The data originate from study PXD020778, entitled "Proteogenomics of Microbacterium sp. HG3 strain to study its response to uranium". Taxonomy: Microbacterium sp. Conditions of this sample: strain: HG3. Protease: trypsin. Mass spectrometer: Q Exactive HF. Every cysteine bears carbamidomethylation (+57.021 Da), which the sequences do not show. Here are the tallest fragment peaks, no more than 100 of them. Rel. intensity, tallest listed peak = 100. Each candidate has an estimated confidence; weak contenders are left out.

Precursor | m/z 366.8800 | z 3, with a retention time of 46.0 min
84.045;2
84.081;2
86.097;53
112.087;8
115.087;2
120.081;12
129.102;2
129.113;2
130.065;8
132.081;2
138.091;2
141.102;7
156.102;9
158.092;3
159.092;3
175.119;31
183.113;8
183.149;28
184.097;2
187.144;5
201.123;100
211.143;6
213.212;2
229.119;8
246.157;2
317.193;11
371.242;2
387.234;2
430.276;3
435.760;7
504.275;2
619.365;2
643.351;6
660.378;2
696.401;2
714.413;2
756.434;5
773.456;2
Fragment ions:
m/z 201.123: a2
m/z 86.097: imm(L/I)
m/z 175.119: y1
m/z 183.149: int. LP-CO
m/z 229.119: b2
m/z 112.087: imm(R-NH3)
m/z 435.760: y7++
m/z 211.143: int. LP
m/z 643.351: y5-NH3
m/z 756.434: y6-NH3
m/z 158.092: y1-NH3
m/z 660.378: y5
m/z 696.401: int. PLSELR
m/z 773.456: y6
m/z 387.234: y6++
m/z 129.113: imm(R)
m/z 84.045: imm(E-H2O)
Proposed sequence: DLPLSELRR
Confidence: 98%
Modifications: none
Chemical formula: C47H83N15O15
Calculated monoisotopic mass: 1097.6193 Da
Mass error: -1.0 ppm
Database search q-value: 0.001
Measured neutral mass: 1097.618 Da